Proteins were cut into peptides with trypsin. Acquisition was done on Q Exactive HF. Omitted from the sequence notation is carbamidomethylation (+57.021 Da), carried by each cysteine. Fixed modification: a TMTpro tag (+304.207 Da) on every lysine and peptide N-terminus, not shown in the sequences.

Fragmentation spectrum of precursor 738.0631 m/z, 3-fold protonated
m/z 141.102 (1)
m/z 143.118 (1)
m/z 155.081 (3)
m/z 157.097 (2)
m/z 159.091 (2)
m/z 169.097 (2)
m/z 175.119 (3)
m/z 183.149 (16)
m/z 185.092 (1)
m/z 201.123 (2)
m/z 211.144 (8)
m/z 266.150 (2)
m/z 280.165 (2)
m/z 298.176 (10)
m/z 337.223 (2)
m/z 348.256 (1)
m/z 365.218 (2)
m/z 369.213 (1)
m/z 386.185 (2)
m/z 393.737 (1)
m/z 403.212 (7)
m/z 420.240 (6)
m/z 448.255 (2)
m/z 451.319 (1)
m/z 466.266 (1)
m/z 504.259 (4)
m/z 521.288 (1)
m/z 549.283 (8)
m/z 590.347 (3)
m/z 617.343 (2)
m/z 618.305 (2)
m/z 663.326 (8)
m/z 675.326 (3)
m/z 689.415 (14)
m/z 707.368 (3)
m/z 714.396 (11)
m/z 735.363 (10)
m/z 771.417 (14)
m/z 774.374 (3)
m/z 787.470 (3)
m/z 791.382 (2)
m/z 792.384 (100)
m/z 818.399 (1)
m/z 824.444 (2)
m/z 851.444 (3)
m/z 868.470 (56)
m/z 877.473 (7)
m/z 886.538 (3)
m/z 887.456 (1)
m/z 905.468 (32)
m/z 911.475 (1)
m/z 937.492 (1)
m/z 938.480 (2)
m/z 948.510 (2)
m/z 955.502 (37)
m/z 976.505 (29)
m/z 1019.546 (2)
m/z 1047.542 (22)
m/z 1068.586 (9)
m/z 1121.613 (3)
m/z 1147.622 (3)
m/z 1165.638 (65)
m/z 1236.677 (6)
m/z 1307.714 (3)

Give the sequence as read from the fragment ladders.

The 3+ precursor at m/z 738.0631 corresponds to a neutral mass of 2211.167 Da.

Reading the y ions from the C-terminus, with water plus a proton (19.018) as the start:
y1 175.119: +156.101 = R
y3 403.212: +228.093 = a gap, perhaps D + L/I, or E + V, or M + P, or N + N
y4 504.259: +101.047 = T
y5 617.343: +113.084 = L/I
y6 714.396: +97.053 = P
y7 771.417: +57.021 = G
y8 868.470: +97.053 = P
y9 955.502: +87.032 = S
y10 1068.586: +113.084 = L/I
y11 1165.638: +97.052 = P
y12 1236.677: +71.039 = A
y13 1307.714: +71.037 = A
Final y -> MH+: 904.46 = a stretch of undetermined residues

Starting from a proton (1.007), the b series reads from the N-terminus:
b1 420.240: +419.233 = D with the terminal +304.21
b2 549.283: +129.043 = E
b3 735.363: +186.080 = W
b4 792.384: +57.021 = G
b5 905.468: +113.084 = L/I
b6 976.505: +71.037 = A
b7 1047.542: +71.037 = A

That gives DEWGLAAPLSPGPLT[228.093 Da]R; these steps do not settle the rest. Leu and Ile weigh the same, so both are written L.

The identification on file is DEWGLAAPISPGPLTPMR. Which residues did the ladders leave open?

The gap of 228.093 is PM, calculated 228.093.
Calculated mass 2211.168 Da; observed 2211.167 Da.

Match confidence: 0.99
Matched peaks: 141.102 is internal AP-CO, 155.081 is internal PG, 157.097 is internal SP-CO, 159.091 is W immonium, 169.097 is internal AP, 175.119 is y1+, 183.149 is internal PI-CO, 185.092 is internal SP, 201.123 is internal IS, 211.144 is internal PI, 280.165 is internal PIS-H2O, 298.176 is internal PIS, 365.218 is internal PGPL, 369.213 is internal APIS, 386.185 is y3-NH3+, 403.212 is y3+, 420.240 is b1+, 466.266 is internal PGPLT, 504.259 is y4+, 521.288 is a2+, 549.283 is b2+, 617.343 is y5+, 707.368 is a3+, 714.396 is y6+, 735.363 is b3+, 771.417 is y7+, 774.374 is b4-H2O+, 792.384 is b4+, 851.444 is y8-NH3+, 868.470 is y8+, 877.473 is a5+, 887.456 is b5-H2O+, 905.468 is b5+, 937.492 is y9-H2O+, 938.480 is y9-NH3+, 948.510 is a6+, 955.502 is y9+, 976.505 is b6+, 1019.546 is a7+, 1047.542 is b7+, 1068.586 is y10+, 1147.622 is y11-H2O+, 1165.638 is y11+, 1236.677 is y12+, 1307.714 is y13+